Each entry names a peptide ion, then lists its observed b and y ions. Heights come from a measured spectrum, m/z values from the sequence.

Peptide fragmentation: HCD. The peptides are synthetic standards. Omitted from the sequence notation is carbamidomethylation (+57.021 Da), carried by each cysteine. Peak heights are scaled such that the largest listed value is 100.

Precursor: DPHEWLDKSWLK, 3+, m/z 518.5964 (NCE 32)
147.11 66 y(1)
213.09 11 b(2)
260.20 26 y(2)
331.21 24 y(5)++
333.14 5 b(5)++
350.15 11 b(3)
388.72 13 y(6)++
389.68 3 b(6)++
445.26 5 y(7)++
446.28 16 y(3)
479.19 13 b(4)
533.31 68 y(4)
538.30 16 y(8)++
602.82 32 y(9)++
661.40 32 y(5)
665.27 18 b(5)
671.35 100 y(10)++
776.43 47 y(6)
778.35 24 b(6)
889.51 13 y(7)
893.38 3 b(7)
1075.59 13 y(8)
1204.64 5 y(9)

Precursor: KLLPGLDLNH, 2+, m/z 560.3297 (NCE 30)
156.08 26 y(1)
242.19 11 b(2)
270.12 11 y(2)
355.27 52 b(3)
383.20 26 y(3)
439.74 13 y(8)++
452.32 1 b(4)
496.28 5 y(9)++
498.23 5 y(4)
611.31 5 y(5)
622.43 2 b(6)
668.34 7 y(6)
737.46 4 b(7)
765.39 100 y(7)
850.54 2 b(8)
878.47 21 y(8)
964.58 8 b(9)
991.56 7 y(9)

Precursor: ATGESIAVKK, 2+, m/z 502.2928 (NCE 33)
147.11 35 y(1)
173.09 32 b(2)
275.21 32 y(2)
359.16 5 b(4)
374.28 13 y(3)
387.74 3 y(7)++
416.25 18 y(8)++
445.31 22 y(4)
466.77 35 y(9)++
558.40 14 y(5)
559.27 4 b(6)
645.43 50 y(6)
774.47 20 y(7)
831.49 100 y(8)
932.54 12 y(9)

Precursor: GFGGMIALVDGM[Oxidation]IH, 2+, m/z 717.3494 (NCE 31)
156.08 48 y(1)
205.10 18 b(2)
262.12 13 b(3)
269.16 21 y(2)
319.14 22 b(4)
400.70 1 y(7)++
416.20 14 y(3)
450.18 50 b(5)
473.22 48 y(4)
492.76 2 y(9)++
563.26 16 b(6)
588.24 58 y(5)
634.30 15 b(7)
687.31 65 y(6)
747.39 6 b(8)
800.40 58 y(7)
846.45 2 b(9)
871.43 100 y(8)
984.52 40 y(9)
1115.56 6 y(10)
1172.58 3 y(11)
1229.60 8 y(12)

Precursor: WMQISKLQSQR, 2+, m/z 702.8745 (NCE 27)
318.13 30 b(2)
390.21 20 y(3)
446.19 70 b(3)
518.27 30 y(4)
544.31 70 y(9)++
559.27 20 b(4)
609.83 60 y(10)++
631.35 40 y(5)
759.45 30 y(6)
846.48 100 y(7)
959.56 60 y(8)
1087.62 50 y(9)

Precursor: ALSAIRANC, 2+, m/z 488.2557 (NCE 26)
179.05 7 y(1)
185.13 24 b(2)
272.16 5 b(3)
293.09 1 y(2)
343.20 2 b(4)
396.20 3 y(7)++
452.74 2 y(8)++
520.23 9 y(4)
612.38 2 b(6)
633.31 16 y(5)
683.42 1 b(7)
704.35 14 y(6)
791.38 100 y(7)
797.46 5 b(8)

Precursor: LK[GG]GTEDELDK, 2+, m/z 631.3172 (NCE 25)
147.11 5 y(1)
262.14 7 y(2)
356.23 22 b(2)
375.22 4 y(3)
413.25 3 b(3)
504.27 6 y(4)
574.78 36 y(9)++
619.29 4 y(5)
643.34 2 b(5)
748.34 4 y(6)
758.37 4 b(6)
849.38 6 y(7)
887.41 4 b(7)
906.41 100 y(8)
1000.49 5 b(8)
1115.52 7 b(9)
1148.54 4 y(9)

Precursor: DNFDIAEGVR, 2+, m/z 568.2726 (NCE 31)
175.12 31 y(1)
230.08 100 b(2)
274.19 3 y(2)
331.21 28 y(3)
377.15 8 b(3)
460.25 26 y(4)
492.17 15 b(4)
531.29 93 y(5)
605.26 2 b(5)
644.37 44 y(6)
759.40 44 y(7)
906.47 15 y(8)